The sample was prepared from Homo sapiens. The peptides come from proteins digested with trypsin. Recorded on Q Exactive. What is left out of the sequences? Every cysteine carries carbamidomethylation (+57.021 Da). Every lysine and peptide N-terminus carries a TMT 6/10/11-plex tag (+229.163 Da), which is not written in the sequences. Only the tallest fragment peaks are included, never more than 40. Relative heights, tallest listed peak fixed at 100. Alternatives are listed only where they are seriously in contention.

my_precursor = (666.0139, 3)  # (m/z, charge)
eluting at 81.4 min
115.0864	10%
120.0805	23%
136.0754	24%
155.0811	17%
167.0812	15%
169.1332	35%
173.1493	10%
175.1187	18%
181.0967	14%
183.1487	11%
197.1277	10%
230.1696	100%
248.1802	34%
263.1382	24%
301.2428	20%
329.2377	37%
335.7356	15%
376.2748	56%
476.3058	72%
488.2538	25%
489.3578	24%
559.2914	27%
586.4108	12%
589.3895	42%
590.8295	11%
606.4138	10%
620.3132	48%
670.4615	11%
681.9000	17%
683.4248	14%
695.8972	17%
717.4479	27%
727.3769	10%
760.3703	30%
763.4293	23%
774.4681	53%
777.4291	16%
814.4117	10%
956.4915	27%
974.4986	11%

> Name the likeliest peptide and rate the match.
VFLQGPAPVGT[Phospho]PSFNR
ID confidence: firm

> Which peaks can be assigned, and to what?
175.1187 y1, 620.3132 y5, 329.2377 b1, 476.3058 b2, 589.3895 b3, 717.4479 b4, 774.4681 b5, 760.3703 y7-H3PO4, 956.4915 y9-H3PO4, 301.2428 a1, 120.0805 Imm-F, 230.1696 intact tag

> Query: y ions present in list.
y1 and y5.